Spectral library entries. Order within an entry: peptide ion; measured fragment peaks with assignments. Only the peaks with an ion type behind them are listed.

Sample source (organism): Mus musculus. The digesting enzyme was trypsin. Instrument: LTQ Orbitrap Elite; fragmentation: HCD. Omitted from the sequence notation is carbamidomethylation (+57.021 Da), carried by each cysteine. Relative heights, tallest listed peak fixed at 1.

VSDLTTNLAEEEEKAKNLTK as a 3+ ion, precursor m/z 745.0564
1. [129.10,0.39] (y1-H2O)
2. [130.09,0.11] (y1-NH3)
3. [147.11,0.15] (y1)
4. [159.11,0.54] (a2)
5. [187.11,0.48] (b2)
6. [200.14,0.11] (int(KA))
7. [201.12,0.32] (int(DL-CO))
8. [203.07,0.09] (int(SD))
9. [215.14,0.11] (int(LT))
10. [216.10,0.18] (int(TN))
11. [228.13,0.14] (int(NL))
12. [229.12,0.17] (int(DL))
13. [248.16,0.23] (y2)
14. [284.12,0.56] (b3-H2O)
15. [302.13,1.00] (b3)
16. [316.15,0.11] (int(SDL))
17. [317.14,0.16] (int(TTN))
18. [329.18,0.14] (int(TNL))
19. [361.24,0.09] (y3)
20. [475.29,0.21] (y4)
21. [603.38,0.14] (y5)
22. [674.42,0.16] (y6)
23. [695.36,0.25] (y12^2)
24. [751.91,0.20] (y13^2)
25. [802.52,0.10] (y7)
26. [808.93,0.29] (y14^2)
27. [850.94,0.09] (y15-NH3^2)
28. [859.45,0.55] (y15^2)
29. [901.46,0.19] (y16-NH3^2)
30. [909.97,0.85] (y16^2)
31. [931.56,0.11] (y8)
32. [966.52,0.27] (y17^2)
33. [1015.52,0.11] (y18-NH3^2)
34. [1024.03,0.39] (y18^2)
35. [1058.55,0.11] (y19-H2O^2)
36. [1060.59,0.13] (y9)
37. [1067.55,0.39] (y19^2)
38. [1189.64,0.16] (y10)
39. [1318.68,0.24] (y11)
40. [1389.72,0.33] (y12)
Confidence: 0.99

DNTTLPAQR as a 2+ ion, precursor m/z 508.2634
1. [175.12,0.24] (y1)
2. [212.07,0.05] (b2-H2O)
3. [230.08,0.22] (b2)
4. [236.14,0.05] (y4^2)
5. [297.15,0.16] (int(PAQ))
6. [313.11,0.07] (b3-H2O)
7. [414.16,0.08] (b4-H2O)
8. [454.24,0.10] (y4-NH3)
9. [471.27,1.00] (y4)
10. [584.35,0.27] (y5)
11. [685.40,0.28] (y6)
12. [786.45,0.15] (y7)
Confidence: 0.99